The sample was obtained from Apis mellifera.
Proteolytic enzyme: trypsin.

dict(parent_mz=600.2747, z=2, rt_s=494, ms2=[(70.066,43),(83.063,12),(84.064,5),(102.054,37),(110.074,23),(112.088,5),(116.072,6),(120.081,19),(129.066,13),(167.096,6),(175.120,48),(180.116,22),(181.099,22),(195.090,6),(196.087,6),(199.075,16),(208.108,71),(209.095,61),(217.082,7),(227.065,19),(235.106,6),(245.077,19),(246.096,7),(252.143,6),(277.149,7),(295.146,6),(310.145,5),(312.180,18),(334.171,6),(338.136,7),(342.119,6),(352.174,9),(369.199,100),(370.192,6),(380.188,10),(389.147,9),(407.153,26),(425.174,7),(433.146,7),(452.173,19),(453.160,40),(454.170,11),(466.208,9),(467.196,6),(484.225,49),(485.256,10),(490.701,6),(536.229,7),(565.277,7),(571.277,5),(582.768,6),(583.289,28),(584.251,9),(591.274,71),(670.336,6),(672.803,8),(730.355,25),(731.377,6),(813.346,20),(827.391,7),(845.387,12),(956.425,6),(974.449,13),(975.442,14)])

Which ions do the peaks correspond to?
369.20 is y3; 591.27 is precursor-18^2+; 208.11 is b2-18; 209.10 is b2-17; 484.23 is y4; 175.12 is y1; 70.07 is imm. P; 453.16 is b4-17; 102.05 is imm. E; 583.29 is y5; 730.36 is y6; 110.07 is imm. H; 813.35 is b7-18; 120.08 is imm. F; 245.08 is int. ED; 227.07 is int. ED-18; 452.17 is b4-18; 312.18 is y2; 975.44 is y8 M+1; 974.45 is y8; 845.39 is y7; 454.17 is b4-17 M+1; 466.21 is y4-18; 352.17 is y3-17; 217.08 is int. ED-28; 827.39 is y7-18; 338.14 is b3-17; 565.28 is y5-18; 536.23 is y9^2+; 167.10 is int. GH-28; 956.43 is y8-18; 195.09 is int. GH; 295.15 is y2-17; 467.20 is y4-17; 112.09 is imm. R-17

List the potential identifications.
- QPEDFVDGHR - 0.99

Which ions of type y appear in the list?
y1, y2, y3, y4, y5, y6, y7, y8 and y9.

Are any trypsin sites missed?
Missed sites: 0.

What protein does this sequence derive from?
L-lactate dehydrogenase A-like 6A (411189, A0A7M7R5B5), residues 23 to 32.